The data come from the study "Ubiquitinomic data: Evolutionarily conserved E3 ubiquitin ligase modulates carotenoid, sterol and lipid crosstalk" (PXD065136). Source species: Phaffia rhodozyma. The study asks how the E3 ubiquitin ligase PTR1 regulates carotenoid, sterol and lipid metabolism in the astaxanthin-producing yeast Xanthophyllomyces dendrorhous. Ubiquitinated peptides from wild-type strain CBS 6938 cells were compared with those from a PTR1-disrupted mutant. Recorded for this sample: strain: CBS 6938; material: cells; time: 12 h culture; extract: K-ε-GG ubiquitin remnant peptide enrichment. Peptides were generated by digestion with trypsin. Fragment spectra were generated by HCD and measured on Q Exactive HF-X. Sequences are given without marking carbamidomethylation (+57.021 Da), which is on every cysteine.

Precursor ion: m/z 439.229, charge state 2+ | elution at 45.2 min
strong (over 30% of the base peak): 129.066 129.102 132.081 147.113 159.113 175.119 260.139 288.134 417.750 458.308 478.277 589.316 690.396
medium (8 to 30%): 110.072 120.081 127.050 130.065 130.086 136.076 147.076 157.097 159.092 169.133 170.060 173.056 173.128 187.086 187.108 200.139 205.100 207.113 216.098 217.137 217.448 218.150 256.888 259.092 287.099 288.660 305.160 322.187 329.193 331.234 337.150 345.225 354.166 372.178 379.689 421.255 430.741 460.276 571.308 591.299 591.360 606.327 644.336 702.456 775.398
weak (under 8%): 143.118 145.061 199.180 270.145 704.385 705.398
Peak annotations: 175.119 [y(1) +R], 322.187 [y(2) +F], 421.255 [y(3) +V], 478.277 [y(4) +G], 591.360 [y(5) +I], 705.398 [y(6) +N], 173.056 [b(2) +GD], 287.099 [b(3) +N], 305.160 [y(2)-NH3], 145.061 [a(2)], 120.081 [imm(F)]
Putative peptide: GDNIGVFR
Confidence: firm, 98%
Mods: none
Molecular formula: C38H60N12O12
Explained intensity: 19%
Bond coverage: 6 of 7
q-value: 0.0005
Source protein: Protein involved in vacuole import and degradation (A0A0F7SHV4)